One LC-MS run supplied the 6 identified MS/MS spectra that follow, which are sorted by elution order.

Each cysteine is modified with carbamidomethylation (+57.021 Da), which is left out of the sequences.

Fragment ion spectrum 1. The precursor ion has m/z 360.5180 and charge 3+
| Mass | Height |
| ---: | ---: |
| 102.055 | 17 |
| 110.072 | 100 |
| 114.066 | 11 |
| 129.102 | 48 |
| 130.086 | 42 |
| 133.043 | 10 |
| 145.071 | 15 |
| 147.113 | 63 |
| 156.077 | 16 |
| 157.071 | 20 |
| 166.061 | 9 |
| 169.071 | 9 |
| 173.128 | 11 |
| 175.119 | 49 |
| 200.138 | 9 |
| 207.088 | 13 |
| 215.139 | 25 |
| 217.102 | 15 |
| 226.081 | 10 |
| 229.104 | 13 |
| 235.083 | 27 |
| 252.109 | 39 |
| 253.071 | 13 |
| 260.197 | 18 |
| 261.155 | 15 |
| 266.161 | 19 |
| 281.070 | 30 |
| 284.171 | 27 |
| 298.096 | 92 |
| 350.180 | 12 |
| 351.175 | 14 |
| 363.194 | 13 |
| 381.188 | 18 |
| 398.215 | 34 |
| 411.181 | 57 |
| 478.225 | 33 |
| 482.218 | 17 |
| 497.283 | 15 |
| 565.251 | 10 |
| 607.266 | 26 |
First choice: CHIATVNHK (confidence 99%)
Modifications: only the fixed ones; Molecular formula: C45H74N16O13S; Theoretical neutral mass: 1078.5342 Da; Precursor mass error: -1.9 ppm; Explained intensity: 59%; Bond coverage: 7 of 8; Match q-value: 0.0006; Stretches of unproven order: C1-H2
Ion assignments: {"Imm-H": 110.07, "y1-18": 129.10, "y1-17": 130.09, "a1": 133.04, "y1": 147.11, "int. NH": 252.11, "y2-18": 266.16, "y2": 284.17, "b2": 298.10, "int. VNH": 351.18, "y3-17": 381.19, "y3": 398.22, "b3": 411.18, "b4": 482.22, "y4": 497.28, "b5-18": 565.25}

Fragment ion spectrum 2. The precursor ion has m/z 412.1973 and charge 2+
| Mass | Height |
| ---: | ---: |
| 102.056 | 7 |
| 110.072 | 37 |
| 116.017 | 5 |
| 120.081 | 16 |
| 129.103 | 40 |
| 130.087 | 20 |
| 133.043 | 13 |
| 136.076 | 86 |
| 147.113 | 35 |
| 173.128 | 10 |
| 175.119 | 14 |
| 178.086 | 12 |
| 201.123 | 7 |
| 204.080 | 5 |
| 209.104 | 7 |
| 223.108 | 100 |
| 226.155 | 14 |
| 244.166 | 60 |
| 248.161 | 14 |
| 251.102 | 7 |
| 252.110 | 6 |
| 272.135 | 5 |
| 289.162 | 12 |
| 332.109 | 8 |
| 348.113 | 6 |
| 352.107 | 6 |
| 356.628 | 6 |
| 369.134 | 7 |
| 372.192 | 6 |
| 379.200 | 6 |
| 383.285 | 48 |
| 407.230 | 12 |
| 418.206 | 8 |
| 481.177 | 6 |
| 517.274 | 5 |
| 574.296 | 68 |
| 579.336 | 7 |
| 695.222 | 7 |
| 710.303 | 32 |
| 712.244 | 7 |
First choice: ISDEMTK (confidence 98%)
Modifications: none; Molecular formula: C33H58N8O14S; Theoretical neutral mass: 822.3793 Da; Precursor mass error: +0.9 ppm; Explained intensity: 22%; Bond coverage: 5 of 6; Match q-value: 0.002; Stretches of unproven order: D3-E4
Ion assignments: {"Imm-E": 102.06, "y1-18": 129.10, "y1-17": 130.09, "y1": 147.11, "a2": 173.13, "b2": 201.12, "y2": 248.16, "y3": 379.20, "y6": 710.30}

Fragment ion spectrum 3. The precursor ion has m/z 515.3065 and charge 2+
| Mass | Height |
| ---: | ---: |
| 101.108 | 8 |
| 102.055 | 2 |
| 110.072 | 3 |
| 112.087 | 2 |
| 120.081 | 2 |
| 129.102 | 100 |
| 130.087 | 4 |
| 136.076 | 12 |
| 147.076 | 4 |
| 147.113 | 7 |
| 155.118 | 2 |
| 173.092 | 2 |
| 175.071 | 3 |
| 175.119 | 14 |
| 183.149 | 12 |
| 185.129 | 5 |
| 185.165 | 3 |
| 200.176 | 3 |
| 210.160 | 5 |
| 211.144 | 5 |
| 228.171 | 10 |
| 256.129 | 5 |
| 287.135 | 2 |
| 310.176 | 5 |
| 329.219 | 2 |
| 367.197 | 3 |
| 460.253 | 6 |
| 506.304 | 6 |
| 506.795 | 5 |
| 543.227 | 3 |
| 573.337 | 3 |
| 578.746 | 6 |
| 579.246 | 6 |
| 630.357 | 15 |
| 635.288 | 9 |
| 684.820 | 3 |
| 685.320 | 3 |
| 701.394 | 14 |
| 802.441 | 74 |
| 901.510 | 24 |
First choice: KVTAGIGVER (confidence 99%)
Modifications: none; Molecular formula: C44H80N14O14; Theoretical neutral mass: 1028.5978 Da; Precursor mass error: +0.6 ppm; Explained intensity: 50%; Bond coverage: 7 of 9; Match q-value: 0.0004; Stretches of unproven order: G7-E9
Ion assignments: {"a1": 101.11, "Imm-E": 102.06, "Imm-R-17": 112.09, "int. TA": 173.09, "y1": 175.12, "a2": 200.18, "b2-18": 210.16, "b2-17": 211.14, "b2": 228.17, "y2-17": 287.14, "b3": 329.22, "y4": 460.25, "precursor-18^2": 506.30, "precursor-17^2": 506.80, "y5": 573.34, "y6": 630.36, "y7": 701.39, "y8": 802.44, "y9": 901.51}

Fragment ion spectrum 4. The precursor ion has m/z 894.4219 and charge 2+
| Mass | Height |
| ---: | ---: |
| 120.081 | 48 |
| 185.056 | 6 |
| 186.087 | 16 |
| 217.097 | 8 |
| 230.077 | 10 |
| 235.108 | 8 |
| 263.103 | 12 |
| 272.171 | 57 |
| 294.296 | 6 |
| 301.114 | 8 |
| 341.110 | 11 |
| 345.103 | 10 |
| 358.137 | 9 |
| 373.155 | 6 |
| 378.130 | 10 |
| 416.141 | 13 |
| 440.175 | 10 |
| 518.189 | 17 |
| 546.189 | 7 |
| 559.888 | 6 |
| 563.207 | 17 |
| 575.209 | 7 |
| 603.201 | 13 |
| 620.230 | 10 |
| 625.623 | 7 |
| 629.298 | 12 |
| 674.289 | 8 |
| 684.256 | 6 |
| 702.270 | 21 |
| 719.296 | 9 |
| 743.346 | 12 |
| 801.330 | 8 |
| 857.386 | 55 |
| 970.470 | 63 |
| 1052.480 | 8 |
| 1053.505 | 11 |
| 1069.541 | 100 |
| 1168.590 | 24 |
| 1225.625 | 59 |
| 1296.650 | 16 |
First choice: FDDNAGVVINNNNEPR (confidence 99%)
Modifications: none; Molecular formula: C74H114N24O28; Theoretical neutral mass: 1786.8234 Da; Precursor mass error: +3.2 ppm; Explained intensity: 84%; Bond coverage: 11 of 15; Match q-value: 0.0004; Stretches of unproven order: F1-D2, N12-E14, P15-R16
Ion assignments: {"Imm-F": 120.08, "int. NA": 186.09, "int. DN": 230.08, "a2": 235.11, "b2": 263.10, "y2": 272.17, "int. DNA": 301.11, "int. DDN": 345.10, "int. NNE": 358.14, "b3": 378.13, "int. DDNA": 416.14, "b5-17": 546.19, "b5": 563.21, "b6-17": 603.20, "b6": 620.23, "y5": 629.30, "b7-17": 702.27, "b7": 719.30, "y6": 743.35, "b8-17": 801.33, "y7": 857.39, "y8": 970.47, "y9": 1069.54, "y10": 1168.59, "y11": 1225.63, "y12": 1296.65}

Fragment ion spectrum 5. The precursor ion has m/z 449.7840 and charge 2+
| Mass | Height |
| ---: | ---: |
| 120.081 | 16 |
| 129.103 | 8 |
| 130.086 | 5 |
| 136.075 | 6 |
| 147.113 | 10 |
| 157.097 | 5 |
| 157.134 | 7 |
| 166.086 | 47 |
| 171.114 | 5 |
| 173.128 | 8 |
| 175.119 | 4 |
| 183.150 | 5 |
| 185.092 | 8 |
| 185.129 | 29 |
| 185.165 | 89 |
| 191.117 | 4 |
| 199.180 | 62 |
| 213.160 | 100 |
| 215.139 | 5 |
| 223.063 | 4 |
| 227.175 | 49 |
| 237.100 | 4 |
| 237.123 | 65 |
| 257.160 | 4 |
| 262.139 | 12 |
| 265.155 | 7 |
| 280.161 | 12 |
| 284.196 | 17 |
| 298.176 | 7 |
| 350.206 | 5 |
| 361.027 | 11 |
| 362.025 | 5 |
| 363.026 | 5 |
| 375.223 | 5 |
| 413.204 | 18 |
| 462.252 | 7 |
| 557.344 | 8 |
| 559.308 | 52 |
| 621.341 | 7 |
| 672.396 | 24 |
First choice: LLIPSLDK (confidence 99%)
Modifications: none; Molecular formula: C42H75N9O12; Theoretical neutral mass: 897.5535 Da; Precursor mass error: -0.1 ppm; Explained intensity: 36%; Bond coverage: 6 of 7; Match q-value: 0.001; Stretches of unproven order: none
Ion assignments: {"y1-18": 129.10, "y1-17": 130.09, "y1": 147.11, "a2": 199.18, "b2": 227.18, "y2": 262.14, "y5^2": 280.16, "int. IPS": 298.18, "y3": 375.22, "int. PSLD": 413.20, "y4": 462.25, "y5": 559.31, "y6": 672.40}

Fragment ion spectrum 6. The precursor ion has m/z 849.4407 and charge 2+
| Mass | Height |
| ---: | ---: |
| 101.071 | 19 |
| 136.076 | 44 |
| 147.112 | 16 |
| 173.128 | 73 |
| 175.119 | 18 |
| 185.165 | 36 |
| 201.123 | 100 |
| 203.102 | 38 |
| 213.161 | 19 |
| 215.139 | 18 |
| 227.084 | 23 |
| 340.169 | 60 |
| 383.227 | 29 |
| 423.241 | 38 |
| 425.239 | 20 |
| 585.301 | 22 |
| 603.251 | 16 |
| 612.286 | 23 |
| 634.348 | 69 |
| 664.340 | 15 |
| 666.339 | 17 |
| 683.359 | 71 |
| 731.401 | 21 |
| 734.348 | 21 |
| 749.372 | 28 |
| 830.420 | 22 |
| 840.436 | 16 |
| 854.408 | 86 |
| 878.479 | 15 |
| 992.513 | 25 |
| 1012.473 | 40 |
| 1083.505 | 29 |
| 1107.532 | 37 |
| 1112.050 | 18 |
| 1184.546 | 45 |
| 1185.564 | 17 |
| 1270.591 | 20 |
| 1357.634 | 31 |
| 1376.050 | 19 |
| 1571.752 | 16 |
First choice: TVVTITAGTPGDFGFSK (confidence 90%)
Modifications: none; Molecular formula: C77H120N18O25; Theoretical neutral mass: 1696.8672 Da; Precursor mass error: -0.2 ppm; Explained intensity: 37%; Bond coverage: 7 of 16; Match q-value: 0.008; Stretches of unproven order: T1-V2, V3-I5, G8-T9, P10-D12, F13-S16
Ion assignments: {"y1": 147.11, "a2": 173.13, "b2": 201.12, "b4-18": 383.23, "y5": 585.30, "y15^2": 749.37, "precursor-18^2": 840.44, "y8": 854.41, "y10": 1012.47, "y11": 1083.51, "y12": 1184.55}

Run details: Protein cleavage by trypsin. Spectra were recorded on Q Exactive HF using HCD fragmentation.